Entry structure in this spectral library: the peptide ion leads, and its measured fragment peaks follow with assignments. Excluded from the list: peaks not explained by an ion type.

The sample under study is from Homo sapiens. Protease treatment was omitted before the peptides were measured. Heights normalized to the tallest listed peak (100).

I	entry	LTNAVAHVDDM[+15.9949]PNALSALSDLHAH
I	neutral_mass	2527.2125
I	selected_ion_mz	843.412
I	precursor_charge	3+
  Ion m/z rel. int. assignment
  110.071      13.7     Imm-H
  156.077       8.8        y1
  184.108       8.4 int(PN-CO)
  187.143       6.7        a2
  209.103       8.6    y2-H2O
  212.103      21.7   int(PN)
  215.138       9.4        b2
  227.113      10.5        y2
  283.140      19.3  int(PNA)
  329.180       6.6        b3
  364.172      21.1        y3
  477.256      17.2        y4
  679.316      22.3        y6
  792.399      26.6        y7
  863.435      20.8        y8
  950.471     100.0        y9
 1036.506      17.0       b10
 1063.550      33.5       y10
 1134.582      13.8       y11
 1183.540      51.5       b11
 1330.630      15.0 b13-CH4SO
 1394.634      14.7       b13
 1465.670      44.2       b14
//
Assignment confidence: almost certain, 99%